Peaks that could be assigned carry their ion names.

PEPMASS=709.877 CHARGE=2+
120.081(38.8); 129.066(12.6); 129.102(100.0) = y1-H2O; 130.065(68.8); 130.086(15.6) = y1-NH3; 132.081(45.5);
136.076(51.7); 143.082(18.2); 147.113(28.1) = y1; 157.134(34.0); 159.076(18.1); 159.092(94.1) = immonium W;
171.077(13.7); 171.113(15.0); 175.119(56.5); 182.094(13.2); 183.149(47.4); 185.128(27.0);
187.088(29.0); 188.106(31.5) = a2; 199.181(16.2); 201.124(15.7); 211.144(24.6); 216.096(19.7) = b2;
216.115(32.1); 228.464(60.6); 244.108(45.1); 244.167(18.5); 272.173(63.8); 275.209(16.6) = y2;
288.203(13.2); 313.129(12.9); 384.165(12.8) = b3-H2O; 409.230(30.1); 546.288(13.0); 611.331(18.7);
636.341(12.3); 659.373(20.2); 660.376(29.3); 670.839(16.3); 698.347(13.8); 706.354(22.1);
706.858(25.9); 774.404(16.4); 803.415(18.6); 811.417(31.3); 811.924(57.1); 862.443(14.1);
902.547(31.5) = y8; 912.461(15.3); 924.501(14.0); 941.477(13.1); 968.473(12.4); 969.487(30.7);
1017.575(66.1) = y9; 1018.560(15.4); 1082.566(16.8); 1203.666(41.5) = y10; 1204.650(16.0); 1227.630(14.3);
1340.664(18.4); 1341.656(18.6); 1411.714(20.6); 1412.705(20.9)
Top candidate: NTWDCGLQILKK
Confidence: high
Theoretical neutral mass: 1417.7388 Da; Share of listed intensity explained: 25%; Source protein: Tricarboxylate transport protein, mitochondrial (SLC25A1, P53007); Species: Homo sapiens

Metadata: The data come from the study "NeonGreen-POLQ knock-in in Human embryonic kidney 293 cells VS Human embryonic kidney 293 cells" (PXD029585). Origin (species): Homo sapiens. Sample conditions: strain: HEK-293T; material: nuclear extract; extract: mNeonGreen-Trap immunoprecipitation. Protease: trypsin. Acquisition details: instrument Orbitrap Exploris 480, fragmentation HCD.